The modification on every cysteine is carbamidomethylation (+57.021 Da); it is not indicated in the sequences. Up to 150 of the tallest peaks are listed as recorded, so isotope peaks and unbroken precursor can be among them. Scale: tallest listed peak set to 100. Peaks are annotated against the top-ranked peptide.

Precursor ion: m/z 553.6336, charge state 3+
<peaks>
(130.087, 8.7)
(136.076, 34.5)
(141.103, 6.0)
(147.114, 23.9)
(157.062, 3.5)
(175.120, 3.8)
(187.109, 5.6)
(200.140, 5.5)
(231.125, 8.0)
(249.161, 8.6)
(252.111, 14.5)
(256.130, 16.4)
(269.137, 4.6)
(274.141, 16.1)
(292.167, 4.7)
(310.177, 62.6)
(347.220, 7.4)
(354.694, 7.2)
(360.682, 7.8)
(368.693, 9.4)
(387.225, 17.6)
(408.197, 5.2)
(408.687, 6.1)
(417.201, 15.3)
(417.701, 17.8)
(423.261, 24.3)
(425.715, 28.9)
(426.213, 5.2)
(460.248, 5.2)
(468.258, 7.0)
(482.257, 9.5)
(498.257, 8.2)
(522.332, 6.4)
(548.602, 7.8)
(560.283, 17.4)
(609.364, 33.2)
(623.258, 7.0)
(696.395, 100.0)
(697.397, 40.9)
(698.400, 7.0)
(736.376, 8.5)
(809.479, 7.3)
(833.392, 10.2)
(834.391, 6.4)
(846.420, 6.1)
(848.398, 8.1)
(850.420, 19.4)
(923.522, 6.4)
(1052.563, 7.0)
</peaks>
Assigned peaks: 147.114 y1, 310.177 y2, 423.261 y3, 522.332 y4, 609.364 y5, 696.395 y6, 809.479 y7, 923.522 y8, 1052.563 y9, 736.376 b6, 368.693 b6++, 850.420 b7, 425.715 b7++, 482.257 b8++, 130.087 y1-NH3, 292.167 y2-H2O, 347.220 b3-H2O, 833.392 b7-NH3, 417.201 b7-NH3++, 560.283 b10-H2O++, 187.109 int(SV), 252.111 int(HN), 256.130 int(SSV-H2O), 274.141 int(SSV), 387.225 int(ISSV), 136.076 Y immonium, 426.213 b7++ 13C, 697.397 y6 13C, 698.400 y6 13C2, 834.391 b7-NH3 13C
Likeliest peptide: VKHNQENISSVLYK
How sure: very high
Runners-up: n/a
Mods: none
Formula: C73H119N21O23
Calculated mass: 1657.8788 Da
Precursor mass error: +0.1 ppm
Matched intensity: 81%
Organism: Mus musculus
Residues the ladder does not order: V1-Q5

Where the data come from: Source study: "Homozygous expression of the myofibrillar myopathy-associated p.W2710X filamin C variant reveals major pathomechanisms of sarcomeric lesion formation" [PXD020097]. Sample origin: Mus musculus. The sample: material: soleus muscle fiber sarcoplasm, laser-microdissected; extract: tryptic digest. The protease here was trypsin. MS/MS acquired on Q Exactive.